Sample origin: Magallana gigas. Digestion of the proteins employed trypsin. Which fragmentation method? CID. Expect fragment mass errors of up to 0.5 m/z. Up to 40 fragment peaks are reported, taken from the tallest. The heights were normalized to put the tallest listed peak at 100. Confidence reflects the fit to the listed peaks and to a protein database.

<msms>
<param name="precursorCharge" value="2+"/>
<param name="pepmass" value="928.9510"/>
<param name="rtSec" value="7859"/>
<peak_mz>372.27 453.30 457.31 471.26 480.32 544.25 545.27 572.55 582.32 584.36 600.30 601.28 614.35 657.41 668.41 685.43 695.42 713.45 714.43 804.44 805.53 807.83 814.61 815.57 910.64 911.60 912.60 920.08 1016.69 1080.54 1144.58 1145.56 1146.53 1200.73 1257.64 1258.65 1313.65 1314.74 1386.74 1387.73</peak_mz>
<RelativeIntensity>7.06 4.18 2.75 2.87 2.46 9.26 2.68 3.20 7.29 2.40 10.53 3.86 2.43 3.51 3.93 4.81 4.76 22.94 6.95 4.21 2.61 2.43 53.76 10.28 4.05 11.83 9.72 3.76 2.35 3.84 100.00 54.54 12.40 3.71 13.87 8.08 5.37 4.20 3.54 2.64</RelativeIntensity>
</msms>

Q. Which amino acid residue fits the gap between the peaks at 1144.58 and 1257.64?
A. The difference is 113.06, which corresponds to leucine or isoleucine (L/I), residue mass 113.08.

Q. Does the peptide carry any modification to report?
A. Yes, the peptide bears oxidation on M14.

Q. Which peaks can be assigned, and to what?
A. 1144.58 -> y9, 1145.56 -> y9 13C, 814.61 -> y13 2+, 713.45 -> b6, 1257.64 -> y10, 600.30 -> b5, 544.25 -> y4, 1258.65 -> y10 13C, 582.32 -> b5-H2O, 714.43 -> b6 13C, 1313.65 -> b11, 685.43 -> a6, 695.42 -> b6-H2O, 804.44 -> y6, 1314.74 -> b11 13C, 453.30 -> b4-H2O, 601.28 -> b5 13C, 920.08 -> p-H2O 2+, 1200.73 -> b10, 1386.74 -> y11, 657.41 -> y5, 471.26 -> b4, 457.31 -> y3, 545.27 -> y4 13C, 1387.73 -> y11 13C, 805.53 -> y6 13C

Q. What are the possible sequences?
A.
* EVLEEIPDQFLSYM(ox)K | near certain, 99%

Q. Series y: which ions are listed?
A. y3, y4, y5, y6, y9, y10, y11 and y13.

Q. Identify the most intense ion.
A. The identity of the m/z 1144.58 peak is y9: the last 9 residues (PDQFLSYMK), charge 1+.

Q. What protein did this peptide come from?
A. Copine-8 (CGI_10026413, K1RJI9), residues 517 to 531 (shared; other genes: 2).